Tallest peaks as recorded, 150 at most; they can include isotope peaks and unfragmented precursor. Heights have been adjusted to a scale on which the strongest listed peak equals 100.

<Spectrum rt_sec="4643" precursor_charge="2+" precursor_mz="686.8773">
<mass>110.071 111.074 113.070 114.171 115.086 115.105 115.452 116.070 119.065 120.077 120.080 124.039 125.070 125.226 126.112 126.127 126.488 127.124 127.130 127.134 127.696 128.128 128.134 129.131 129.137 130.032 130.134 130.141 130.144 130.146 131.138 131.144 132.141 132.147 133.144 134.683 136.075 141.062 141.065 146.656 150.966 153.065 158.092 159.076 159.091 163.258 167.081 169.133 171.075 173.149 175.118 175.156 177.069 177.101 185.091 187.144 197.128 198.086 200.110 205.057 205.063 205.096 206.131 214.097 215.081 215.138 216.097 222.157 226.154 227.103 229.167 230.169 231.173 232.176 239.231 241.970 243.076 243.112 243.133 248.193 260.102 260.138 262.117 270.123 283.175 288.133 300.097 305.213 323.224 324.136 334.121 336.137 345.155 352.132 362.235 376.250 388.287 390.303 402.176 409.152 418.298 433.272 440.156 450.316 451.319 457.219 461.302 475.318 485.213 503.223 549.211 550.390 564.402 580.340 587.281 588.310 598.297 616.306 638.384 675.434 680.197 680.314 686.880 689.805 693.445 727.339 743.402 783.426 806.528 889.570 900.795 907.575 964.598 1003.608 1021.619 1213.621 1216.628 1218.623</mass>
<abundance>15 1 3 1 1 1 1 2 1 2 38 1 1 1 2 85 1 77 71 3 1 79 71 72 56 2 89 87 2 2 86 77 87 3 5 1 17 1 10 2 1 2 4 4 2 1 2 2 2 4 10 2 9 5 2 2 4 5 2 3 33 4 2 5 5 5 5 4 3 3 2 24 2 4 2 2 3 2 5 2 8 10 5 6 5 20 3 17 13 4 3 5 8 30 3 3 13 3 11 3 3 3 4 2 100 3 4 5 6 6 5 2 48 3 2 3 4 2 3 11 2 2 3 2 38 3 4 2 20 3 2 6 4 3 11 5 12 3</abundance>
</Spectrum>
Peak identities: 120.08 is immonium F; 126.13 is tag reporter; 127.12 is tag reporter; 127.13 is tag reporter; 127.13 is tag reporter; 128.13 is tag reporter; 128.13 is tag reporter; 129.13 is tag reporter; 129.14 is tag reporter; 130.13 is tag reporter; 130.14 is tag reporter; 130.14 is tag reporter; 130.15 is tag reporter; 131.14 is tag reporter; 131.14 is tag reporter; 132.14 is tag reporter; 132.15 is tag reporter; 133.14 is tag reporter; 141.07 is b2-CH4SO; 159.08 is internal GT; 177.07 is a2; 177.10 is internal GF-CO; 187.14 is internal TL-CO; 197.13 is internal TL-H2O; 198.09 is internal GGT-H2O; 205.06 is b2; 205.10 is internal GF; 215.14 is internal TL; 216.10 is internal GGT; 243.13 is internal LE; 262.12 is internal GFG; 288.13 is b3-CH4SO; 305.21 is intact tag; 324.14 is a3; 334.12 is b3-H2O; 345.16 is b4-CH4SO; 352.13 is b3; 402.18 is b5-CH4SO; 409.15 is b4; 451.32 is y1; 503.22 is b6-CH4SO; 549.21 is b6-H2O; 564.40 is y2; 616.31 is b7-CH4SO; 675.43 is y3-H2O; 686.88 is p++; 693.45 is y3; 806.53 is y4; 889.57 is y5-H2O; 907.58 is y5; 964.60 is y6; 1003.61 is y7-H2O; 1021.62 is y7
Potential peptides:
1) M(+15.99)GFGGTLEIK(+304.21)	very strong
Calculated monoisotopic mass: 1371.7393 Da
Precursor error: +0.6 ppm
Protein match: Protein transport protein Sec23A (Sec23a, Q01405)
Protein's organism: Mus musculus
Precursor neutral mass: 1371.740 Da
Order taken from the database: M1-G2

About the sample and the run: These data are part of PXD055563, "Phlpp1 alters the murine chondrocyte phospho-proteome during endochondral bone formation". The sample originates from Mus musculus. Sample details: material: chondrocytes; extract: total protein (unenriched); fraction: 11. The protease used was trypsin. The peptides were measured on Orbitrap Fusion Lumos.